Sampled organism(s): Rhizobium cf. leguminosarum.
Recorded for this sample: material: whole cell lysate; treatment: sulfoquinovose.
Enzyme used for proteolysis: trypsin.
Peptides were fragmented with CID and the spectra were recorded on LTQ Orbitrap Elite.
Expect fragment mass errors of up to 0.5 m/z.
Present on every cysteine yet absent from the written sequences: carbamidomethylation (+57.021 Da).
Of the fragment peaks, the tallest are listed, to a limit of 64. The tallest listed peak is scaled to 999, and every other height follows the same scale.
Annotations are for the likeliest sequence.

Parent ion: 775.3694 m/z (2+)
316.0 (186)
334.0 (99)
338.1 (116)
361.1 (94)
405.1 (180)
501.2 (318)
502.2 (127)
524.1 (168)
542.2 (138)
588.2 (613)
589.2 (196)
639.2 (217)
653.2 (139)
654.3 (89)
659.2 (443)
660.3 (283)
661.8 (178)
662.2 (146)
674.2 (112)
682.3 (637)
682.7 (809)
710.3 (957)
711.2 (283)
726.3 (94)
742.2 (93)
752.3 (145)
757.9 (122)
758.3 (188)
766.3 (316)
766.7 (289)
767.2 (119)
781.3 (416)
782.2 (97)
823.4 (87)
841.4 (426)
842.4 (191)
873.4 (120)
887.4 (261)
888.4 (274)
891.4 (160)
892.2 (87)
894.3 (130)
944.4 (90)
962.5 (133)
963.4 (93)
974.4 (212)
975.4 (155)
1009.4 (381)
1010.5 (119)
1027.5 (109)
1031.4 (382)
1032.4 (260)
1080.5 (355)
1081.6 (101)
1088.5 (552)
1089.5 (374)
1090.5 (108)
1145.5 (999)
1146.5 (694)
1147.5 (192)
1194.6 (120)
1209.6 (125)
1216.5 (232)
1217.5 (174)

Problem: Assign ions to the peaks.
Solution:
mz,ion
338.1,y2 +YR
501.2,y3 +Y
588.2,y4 +S
659.2,y5 +A
887.4,y7 +DI
974.4,y8 +S
1031.4,y9 +G
1088.5,y10 +G
1145.5,y11 +G
1216.5,y12 +A
682.7,y13++ +F
334.0,b3 +VSF
405.1,b4 +A
891.4,b10
962.5,b11 +A
873.4,b10-H2O
944.4,b11-H2O
766.3,precursor-H2O++
502.2,y3 isotope
589.2,y4 isotope
892.2,b10 isotope
963.4,b11 isotope
975.4,y8 isotope
1032.4,y9 isotope
1089.5,y10 isotope
1146.5,y11 isotope
1217.5,y12 isotope

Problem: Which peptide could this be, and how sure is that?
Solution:
  VSFAGGGSDIASYYR [very high]

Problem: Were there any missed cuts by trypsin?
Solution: No missed sites.

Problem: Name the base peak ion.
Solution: It is y11 at m/z 1145.5: the last 11 residues (GGGSDIASYYR), charge 1+.

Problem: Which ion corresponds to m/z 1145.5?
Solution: The ion observed at m/z 1145.5 is y11. It represents the last 11 residues (GGGSDIASYYR), charge 1+.